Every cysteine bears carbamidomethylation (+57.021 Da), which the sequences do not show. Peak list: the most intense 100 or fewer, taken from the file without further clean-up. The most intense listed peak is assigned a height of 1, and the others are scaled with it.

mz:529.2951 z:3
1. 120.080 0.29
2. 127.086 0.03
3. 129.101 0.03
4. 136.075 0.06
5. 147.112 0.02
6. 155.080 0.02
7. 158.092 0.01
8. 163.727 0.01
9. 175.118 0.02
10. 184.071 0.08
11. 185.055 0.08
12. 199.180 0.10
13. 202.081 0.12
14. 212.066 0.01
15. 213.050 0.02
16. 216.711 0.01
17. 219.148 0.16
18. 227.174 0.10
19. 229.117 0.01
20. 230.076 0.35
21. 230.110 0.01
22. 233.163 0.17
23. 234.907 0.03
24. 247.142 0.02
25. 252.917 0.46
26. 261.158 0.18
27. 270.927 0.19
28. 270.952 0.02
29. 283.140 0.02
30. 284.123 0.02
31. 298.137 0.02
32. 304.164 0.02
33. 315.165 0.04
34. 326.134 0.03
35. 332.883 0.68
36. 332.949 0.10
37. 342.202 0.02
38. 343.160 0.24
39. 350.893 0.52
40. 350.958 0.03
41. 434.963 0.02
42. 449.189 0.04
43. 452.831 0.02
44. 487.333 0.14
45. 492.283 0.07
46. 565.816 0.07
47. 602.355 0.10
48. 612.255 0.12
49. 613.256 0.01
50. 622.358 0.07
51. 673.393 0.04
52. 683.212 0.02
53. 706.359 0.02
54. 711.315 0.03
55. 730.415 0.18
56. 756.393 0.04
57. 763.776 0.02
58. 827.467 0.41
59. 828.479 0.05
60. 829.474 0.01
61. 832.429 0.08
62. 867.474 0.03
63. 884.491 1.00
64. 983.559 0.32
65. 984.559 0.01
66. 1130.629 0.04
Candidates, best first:
- NDIIFVGPGADAIRK, 0.99
Mods: none | Intensity explained: 61% | Cleavages seen: 11 of 14 | Organism: Paramecium tetraurelia | Precursor neutral mass: 1584.863 Da | Stretches of unproven order: N1-D2, A12-R14
Fragment assignments:
  147.112 y1
  487.333 y4
  602.355 y5
  673.393 y6
  730.415 y7
  827.467 y8
  884.491 y9
  983.559 y10
  492.283 y10²⁺
  1130.629 y11
  565.816 y11²⁺
  622.358 y12²⁺
  230.076 b2
  343.160 b3
  129.101 y1-H2O
  212.066 b2-H2O
  213.050 b2-NH3
  326.134 b3-NH3
  202.081 a2
  315.165 a3
  127.086 internal GP-CO
  155.080 internal GP
  199.180 internal II-CO
  219.148 internal FV-CO
  227.174 internal II
  229.117 internal DI
  233.163 internal IF-CO
  247.142 internal FV
  261.158 internal IF
  283.140 internal GPGA
  304.164 internal FVG
  342.202 internal DII
  120.080 imm F
  984.559 y10 13C

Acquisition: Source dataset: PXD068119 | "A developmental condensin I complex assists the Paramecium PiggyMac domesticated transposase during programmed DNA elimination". Species: Paramecium tetraurelia. Peptides were produced with trypsin as the protease. Acquisition instrument: timsTOF Pro 2.